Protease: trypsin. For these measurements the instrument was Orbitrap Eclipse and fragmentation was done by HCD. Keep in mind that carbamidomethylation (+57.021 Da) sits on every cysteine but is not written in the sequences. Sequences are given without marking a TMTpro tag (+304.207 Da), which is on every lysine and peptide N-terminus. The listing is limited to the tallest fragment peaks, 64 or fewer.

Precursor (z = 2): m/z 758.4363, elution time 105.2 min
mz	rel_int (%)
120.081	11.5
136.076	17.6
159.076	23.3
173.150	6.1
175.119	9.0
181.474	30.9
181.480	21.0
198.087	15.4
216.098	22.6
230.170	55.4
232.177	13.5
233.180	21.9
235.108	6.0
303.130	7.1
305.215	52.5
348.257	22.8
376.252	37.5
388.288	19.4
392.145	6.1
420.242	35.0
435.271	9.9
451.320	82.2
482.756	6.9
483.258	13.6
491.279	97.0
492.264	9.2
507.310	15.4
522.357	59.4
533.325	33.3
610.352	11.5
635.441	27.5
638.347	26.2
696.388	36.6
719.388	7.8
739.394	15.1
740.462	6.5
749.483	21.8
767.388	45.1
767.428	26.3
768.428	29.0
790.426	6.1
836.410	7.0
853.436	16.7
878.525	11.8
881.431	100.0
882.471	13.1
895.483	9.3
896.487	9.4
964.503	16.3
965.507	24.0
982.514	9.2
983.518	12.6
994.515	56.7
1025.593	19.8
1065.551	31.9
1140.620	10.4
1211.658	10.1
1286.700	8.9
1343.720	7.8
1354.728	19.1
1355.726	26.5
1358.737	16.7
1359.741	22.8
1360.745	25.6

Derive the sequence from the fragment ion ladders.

Precursor m/z 758.4363 at 2+ works out to 1514.858 Da neutral mass.

y series, C-terminal end first, starting from the mass of water plus a proton (19.018):
y1 451.320: +432.302 = K(+304.21)
y2 522.357: +71.037 = A
y3 635.441: +113.084 = L/I
y4 749.483: +114.042 = N
y5 878.525: +129.042 = E
y6 1025.593: +147.068 = F
y7 1140.620: +115.027 = maybe D
The whole peptide (MH+) lies 375.25 above the last y ion, matching A with the terminal +304.21

In the b series, reading runs from the N-terminus and begins at a proton (1.007):
b1 376.252: +375.245 = A with the terminal +304.21
b2 491.279: +115.027 = maybe D
b3 638.347: +147.068 = F
b4 767.388: +129.041 = E
b5 881.431: +114.043 = N
b6 994.515: +113.084 = L/I
b7 1065.551: +71.036 = A
From the final b ion to the full peptide (MH+, water subtracted): 432.30 = K(+304.21)

Together the steps give A[115.027 Da]FENLAK, with each open stretch written as its mass. L stands for leucine or isoleucine, which have the same mass.

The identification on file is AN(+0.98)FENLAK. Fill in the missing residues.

115.027: N(+0.98), 115.027 by calculation
The peptide's calculated mass is 1514.859 Da.

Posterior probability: 99%
Annotation: 120.081: imm F, 305.215: tag ion, 348.257: a(1), 376.252: b(1), 392.145: int. N(+0.98)FE, 451.320: y(1), 491.279: b(2), 522.357: y(2), 610.352: a(3), 635.441: y(3), 638.347: b(3), 739.394: a(4), 749.483: y(4), 767.388: b(4), 853.436: a(5), 878.525: y(5), 881.431: b(5), 994.515: b(6), 1025.593: y(6), 1065.551: b(7), 1140.620: y(7)